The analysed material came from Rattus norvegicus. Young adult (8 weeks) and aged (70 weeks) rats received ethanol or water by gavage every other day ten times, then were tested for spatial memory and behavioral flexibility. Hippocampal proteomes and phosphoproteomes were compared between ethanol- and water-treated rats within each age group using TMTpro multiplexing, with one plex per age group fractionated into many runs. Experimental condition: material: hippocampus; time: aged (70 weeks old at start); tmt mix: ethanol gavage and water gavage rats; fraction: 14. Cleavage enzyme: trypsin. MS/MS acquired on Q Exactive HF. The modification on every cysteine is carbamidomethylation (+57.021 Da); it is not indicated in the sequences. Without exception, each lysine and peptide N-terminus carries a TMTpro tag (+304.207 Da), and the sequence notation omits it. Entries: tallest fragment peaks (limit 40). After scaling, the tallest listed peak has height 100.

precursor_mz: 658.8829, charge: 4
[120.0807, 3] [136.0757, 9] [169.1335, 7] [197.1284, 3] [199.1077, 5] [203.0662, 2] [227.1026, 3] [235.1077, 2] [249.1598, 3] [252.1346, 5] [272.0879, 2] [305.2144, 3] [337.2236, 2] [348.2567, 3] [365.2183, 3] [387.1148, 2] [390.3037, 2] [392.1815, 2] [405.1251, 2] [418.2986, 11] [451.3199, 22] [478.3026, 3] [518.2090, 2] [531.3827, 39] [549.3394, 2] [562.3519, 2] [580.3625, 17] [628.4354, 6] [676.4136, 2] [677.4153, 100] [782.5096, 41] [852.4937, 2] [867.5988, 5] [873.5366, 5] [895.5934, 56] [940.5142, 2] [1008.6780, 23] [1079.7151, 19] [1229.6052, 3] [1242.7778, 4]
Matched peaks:
mz,ion
677.4153,y3+
895.5934,b6+
782.5096,b5+
531.3827,b2+
1008.6780,b7+
451.3199,y1+
1079.7151,b8+
580.3625,y2+
418.2986,b1+
136.0757,immonium Y
169.1335,internal PV-CO
628.4354,b3+
873.5366,y5+
199.1077,internal PE-CO
867.5988,a6+
252.1346,internal PPG
1242.7778,b9+
227.1026,internal PE
478.3026,internal PPGLL
305.2144,intact tag
197.1284,internal PV
365.2183,internal LPPG
392.1815,internal YLD
549.3394,internal PPGLLA
203.0662,internal DS
562.3519,y2-H2O+
405.1251,internal DSSD
235.1077,internal AY
390.3037,a1+
Proposed peptides: {"ILPPGLLAYLDSSDPVPEK": 0.99}
Theoretical neutral mass: 2631.5021 Da
Cleavages seen: 12 of 18
Protein's organism: Rattus norvegicus
Measured neutral mass: 2631.502 Da